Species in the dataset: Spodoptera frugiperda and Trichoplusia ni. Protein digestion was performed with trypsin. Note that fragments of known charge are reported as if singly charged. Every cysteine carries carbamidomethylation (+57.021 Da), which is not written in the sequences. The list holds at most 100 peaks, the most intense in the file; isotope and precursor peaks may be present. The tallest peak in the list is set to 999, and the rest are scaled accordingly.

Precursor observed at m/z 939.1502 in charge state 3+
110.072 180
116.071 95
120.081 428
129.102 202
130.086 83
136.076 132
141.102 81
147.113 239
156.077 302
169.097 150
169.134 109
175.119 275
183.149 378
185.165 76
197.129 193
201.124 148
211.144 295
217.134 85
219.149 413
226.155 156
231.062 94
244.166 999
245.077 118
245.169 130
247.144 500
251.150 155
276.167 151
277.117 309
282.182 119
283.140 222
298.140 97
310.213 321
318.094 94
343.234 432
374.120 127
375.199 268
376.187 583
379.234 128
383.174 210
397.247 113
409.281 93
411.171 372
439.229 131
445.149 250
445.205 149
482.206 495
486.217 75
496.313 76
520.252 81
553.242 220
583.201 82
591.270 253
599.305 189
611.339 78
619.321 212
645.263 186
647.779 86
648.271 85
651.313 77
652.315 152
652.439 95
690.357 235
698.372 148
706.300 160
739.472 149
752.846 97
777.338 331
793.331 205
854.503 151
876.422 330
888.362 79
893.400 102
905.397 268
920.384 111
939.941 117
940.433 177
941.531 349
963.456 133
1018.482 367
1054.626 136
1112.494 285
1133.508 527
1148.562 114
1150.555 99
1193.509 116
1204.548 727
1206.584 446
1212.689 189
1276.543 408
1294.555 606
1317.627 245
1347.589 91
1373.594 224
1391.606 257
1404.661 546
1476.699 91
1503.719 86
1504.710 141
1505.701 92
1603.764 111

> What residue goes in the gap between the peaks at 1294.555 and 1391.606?
Observed 97.051, residue mass 97.053, matched to proline (P).

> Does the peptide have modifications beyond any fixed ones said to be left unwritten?
Yes - deamidation on N11.

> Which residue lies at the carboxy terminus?
K, lysine.

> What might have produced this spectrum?
HLGPDVAGESN(deam)DTPIVSAISDSPVIVPK, 95%

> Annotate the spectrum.
* 147.113 = y1
* 244.166 = y2
* 343.234 = y3
* 652.439 = y6
* 739.472 = y7
* 854.503 = y8
* 941.531 = y9
* 1212.689 = y12
* 251.150 = b2
* 520.252 = b5
* 619.321 = b6
* 690.357 = b7
* 876.422 = b9
* 963.456 = b10
* 1193.509 = b12
* 1294.555 = b13
* 647.779 = b13++
* 1391.606 = b14
* 752.846 = b15++
* 1603.764 = b16
* 129.102 = y1-H2O
* 130.086 = y1-NH3
* 226.155 = y2-H2O
* 1276.543 = b13-H2O
* 1373.594 = b14-H2O
* 310.213 = int PIV
* 318.094 = int SN(deam)D
* 397.247 = int PIVS
* 409.281 = int PVIV
* 110.072 = imm H
* 245.169 = y2 13C

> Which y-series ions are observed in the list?
y1, y2, y3, y6, y7, y8, y9 and y12.

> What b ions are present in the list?
b2, b5, b6, b7, b9, b10, b12, b13, b14, b15 and b16.

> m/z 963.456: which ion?
m/z 963.456 is labelled b10, which refers to the first 10 residues (HLGPDVAGES), charge 1+.